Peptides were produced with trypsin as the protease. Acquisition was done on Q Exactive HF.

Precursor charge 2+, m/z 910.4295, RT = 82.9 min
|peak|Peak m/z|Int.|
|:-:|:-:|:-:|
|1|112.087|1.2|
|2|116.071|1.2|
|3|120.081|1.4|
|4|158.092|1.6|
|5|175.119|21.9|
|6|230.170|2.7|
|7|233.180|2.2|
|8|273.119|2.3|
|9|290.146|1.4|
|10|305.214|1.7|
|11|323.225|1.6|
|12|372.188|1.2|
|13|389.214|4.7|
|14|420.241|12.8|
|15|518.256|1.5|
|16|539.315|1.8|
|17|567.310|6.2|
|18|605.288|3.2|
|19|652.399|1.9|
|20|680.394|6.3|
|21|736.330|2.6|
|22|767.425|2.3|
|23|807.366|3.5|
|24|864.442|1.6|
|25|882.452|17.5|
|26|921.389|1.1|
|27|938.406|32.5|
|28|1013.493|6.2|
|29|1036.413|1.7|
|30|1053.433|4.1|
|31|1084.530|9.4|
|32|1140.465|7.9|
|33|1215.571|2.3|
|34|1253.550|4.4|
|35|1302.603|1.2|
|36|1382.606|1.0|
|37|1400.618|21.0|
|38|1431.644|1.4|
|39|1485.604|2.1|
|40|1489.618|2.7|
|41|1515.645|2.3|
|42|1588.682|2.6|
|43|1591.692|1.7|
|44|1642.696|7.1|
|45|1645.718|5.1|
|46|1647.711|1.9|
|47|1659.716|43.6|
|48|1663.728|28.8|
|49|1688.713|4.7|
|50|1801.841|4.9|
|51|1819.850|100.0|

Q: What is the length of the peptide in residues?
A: Length: 13 residues.

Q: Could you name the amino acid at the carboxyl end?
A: R (arginine).

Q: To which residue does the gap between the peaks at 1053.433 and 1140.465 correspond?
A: The gap amounts to 87.032; the matching residue is serine (S) at residue mass 87.032.

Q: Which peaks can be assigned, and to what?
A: 175.119 (y1 +R), 290.146 (y2 +D), 389.214 (y3 +V), 518.256 (y4 +E), 605.288 (y5 +S), 736.330 (y6 +M), 807.366 (y7 +A), 938.406 (y8 +M), 1053.433 (y9 +D), 1140.465 (y10 +S), 1253.550 (y11 +L), 1400.618 (y12 +F), 420.241 (b1 +[TMTpro]-D), 567.310 (b2 +F), 680.394 (b3 +L), 767.425 (b4 +S), 882.452 (b5 +D), 1013.493 (b6 +M), 1084.530 (b7 +A), 1215.571 (b8 +M), 1302.603 (b9 +S), 1431.644 (b10 +E), 158.092 (y1-NH3), 273.119 (y2-NH3), 372.188 (y3-NH3), 1036.413 (y9-NH3), 1382.606 (y12-H2O), 864.442 (b5-H2O), 539.315 (a2), 652.399 (a3), 1819.850 (precursor), 112.087 (R-NH3 immonium), 120.081 (F immonium), 305.214 (cleaved tag)

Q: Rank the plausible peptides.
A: [TMTpro]-DFLSDMAMSEVDR (99%)

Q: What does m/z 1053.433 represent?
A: The peak at m/z 1053.433 is assigned to y9, which represents the last 9 residues (DMAMSEVDR), charge 1+.

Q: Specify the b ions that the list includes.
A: b1, b2, b3, b4, b5, b6, b7, b8, b9 and b10.